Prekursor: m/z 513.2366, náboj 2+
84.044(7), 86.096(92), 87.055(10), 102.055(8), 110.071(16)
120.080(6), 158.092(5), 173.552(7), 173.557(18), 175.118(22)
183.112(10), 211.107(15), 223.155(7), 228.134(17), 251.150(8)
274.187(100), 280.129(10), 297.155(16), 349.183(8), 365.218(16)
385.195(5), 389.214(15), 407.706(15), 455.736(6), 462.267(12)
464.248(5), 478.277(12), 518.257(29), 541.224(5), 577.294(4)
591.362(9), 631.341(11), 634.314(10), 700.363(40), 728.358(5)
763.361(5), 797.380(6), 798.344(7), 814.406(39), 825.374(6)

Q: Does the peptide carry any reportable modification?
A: Yes, modified as follows: phosphorylation on S3.

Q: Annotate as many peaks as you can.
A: y(1)+ +R = 175.12 | y(2)+ +V = 274.19 | y(3)+ +D = 389.21 | y(4)+ +E = 518.26 | y(5)+ +L = 631.34 | y(6)+ +S(ph) = 798.34 | b(2)+ +LN = 228.13 | y(1)-NH3+ = 158.09 | y(6)-H3PO4+ = 700.36 | y(7)-H3PO4+ = 814.41 | y(7)-H3PO4++ = 407.71 | b(2)-NH3+ = 211.11 | b(3)-H3PO4+ = 297.16 | p-H3PO4++ = 464.25 | imm(E-H2O) = 84.04 | imm(L/I) = 86.10 | imm(N) = 87.06 | imm(E) = 102.06

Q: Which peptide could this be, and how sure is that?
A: LNS(ph)LEDVR
Posterior probability: 0.99

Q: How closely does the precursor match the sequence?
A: m/z calculated: 513.2368. Resulting error: -0.4 ppm.

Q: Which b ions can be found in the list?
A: b2.